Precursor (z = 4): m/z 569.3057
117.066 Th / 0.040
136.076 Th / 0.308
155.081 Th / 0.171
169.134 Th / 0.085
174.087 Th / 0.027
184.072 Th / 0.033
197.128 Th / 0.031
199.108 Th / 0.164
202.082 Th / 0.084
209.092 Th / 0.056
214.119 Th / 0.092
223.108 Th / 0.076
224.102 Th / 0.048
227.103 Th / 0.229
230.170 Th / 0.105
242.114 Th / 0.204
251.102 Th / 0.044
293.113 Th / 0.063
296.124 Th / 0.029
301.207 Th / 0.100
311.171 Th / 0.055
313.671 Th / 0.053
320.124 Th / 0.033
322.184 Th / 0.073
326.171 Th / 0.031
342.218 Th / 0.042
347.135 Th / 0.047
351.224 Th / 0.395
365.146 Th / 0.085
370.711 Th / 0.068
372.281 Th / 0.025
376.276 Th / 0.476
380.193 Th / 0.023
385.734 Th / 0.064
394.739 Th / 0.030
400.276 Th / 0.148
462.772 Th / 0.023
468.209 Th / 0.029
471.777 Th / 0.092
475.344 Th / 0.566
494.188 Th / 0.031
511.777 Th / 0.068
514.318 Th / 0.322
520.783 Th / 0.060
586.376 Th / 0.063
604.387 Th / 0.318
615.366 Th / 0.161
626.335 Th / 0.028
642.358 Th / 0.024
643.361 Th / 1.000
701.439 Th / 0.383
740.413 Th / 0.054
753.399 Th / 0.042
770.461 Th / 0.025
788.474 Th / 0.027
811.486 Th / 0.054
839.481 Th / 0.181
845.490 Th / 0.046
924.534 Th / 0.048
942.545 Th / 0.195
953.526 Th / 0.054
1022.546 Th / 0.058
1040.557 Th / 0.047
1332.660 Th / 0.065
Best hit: (+229.16)-AVNEPVNSYEPGSPEVK(+229.16)
Conf.: 99%
Mods: a TMT 6/10/11-plex tag on the N-terminus and a TMT 6/10/11-plex tag on K17
Formula: C95[13C]8H162N22[15N]2O33
Matched intensity: 93%
Cleavages seen: 15 of 16
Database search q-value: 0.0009
Order not fixed by the main ion series: Y9-E10
Peak assignments:
117.066 Th / 0.040 = ?
136.076 Th / 0.308 = immonium Y
155.081 Th / 0.171 = internal-PG
169.134 Th / 0.085 = internal-PV-CO
174.087 Th / 0.027 = internal-NS-CO
184.072 Th / 0.033 = internal-NS-H2O
197.128 Th / 0.031 = internal-PV
199.108 Th / 0.164 = internal-EP-CO
202.082 Th / 0.084 = internal-NS
209.092 Th / 0.056 = internal-EP-H2O
214.119 Th / 0.092 = internal-VN
223.108 Th / 0.076 = internal-SY-CO
224.102 Th / 0.048 = internal-PGS-H2O
227.103 Th / 0.229 = internal-EP
230.170 Th / 0.105 = intact tag
242.114 Th / 0.204 = internal-PGS
251.102 Th / 0.044 = internal-SY
293.113 Th / 0.063 = internal-YE
296.124 Th / 0.029 = ?
301.207 Th / 0.100 = b1
311.171 Th / 0.055 = internal-PVN
313.671 Th / 0.053 = ?
320.124 Th / 0.033 = ?
322.184 Th / 0.073 = ?
326.171 Th / 0.031 = internal-EPV
342.218 Th / 0.042 = y4-H2O++
347.135 Th / 0.047 = internal-NSY-H2O
351.224 Th / 0.395 = y4++
365.146 Th / 0.085 = internal-NSY
370.711 Th / 0.068 = ?
372.281 Th / 0.025 = a2
376.276 Th / 0.476 = y1
380.193 Th / 0.023 = ?
385.734 Th / 0.064 = y5-H2O++
394.739 Th / 0.030 = y5++
400.276 Th / 0.148 = b2
462.772 Th / 0.023 = y7-H2O++
468.209 Th / 0.029 = internal-PGSPE
471.777 Th / 0.092 = y7++
475.344 Th / 0.566 = y2
494.188 Th / 0.031 = internal-NSYE
511.777 Th / 0.068 = ?
514.318 Th / 0.322 = b3
520.783 Th / 0.060 = ?
586.376 Th / 0.063 = y3-H2O
604.387 Th / 0.318 = y3
615.366 Th / 0.161 = a4
626.335 Th / 0.028 = b4-NH3
642.358 Th / 0.024 = ?
643.361 Th / 1.000 = b4
701.439 Th / 0.383 = y4
740.413 Th / 0.054 = b5
753.399 Th / 0.042 = ?
770.461 Th / 0.025 = y5-H2O
788.474 Th / 0.027 = y5
811.486 Th / 0.054 = a6
839.481 Th / 0.181 = b6
845.490 Th / 0.046 = y6
924.534 Th / 0.048 = y7-H2O
942.545 Th / 0.195 = y7
953.526 Th / 0.054 = b7
1022.546 Th / 0.058 = b8-H2O
1040.557 Th / 0.047 = b8
1332.660 Th / 0.065 = b10

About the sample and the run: The sample is from Chryseobacterium sp. P567. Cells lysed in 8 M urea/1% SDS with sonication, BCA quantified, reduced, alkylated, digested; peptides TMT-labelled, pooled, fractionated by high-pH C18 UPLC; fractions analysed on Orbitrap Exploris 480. Conditions of this sample: strain: WX1; material: cells; time: 24 h; medium: doxycycline degradation medium. The proteins had been digested by trypsin. Mass spectrometer: Orbitrap Exploris 480. Fragmentation method: HCD.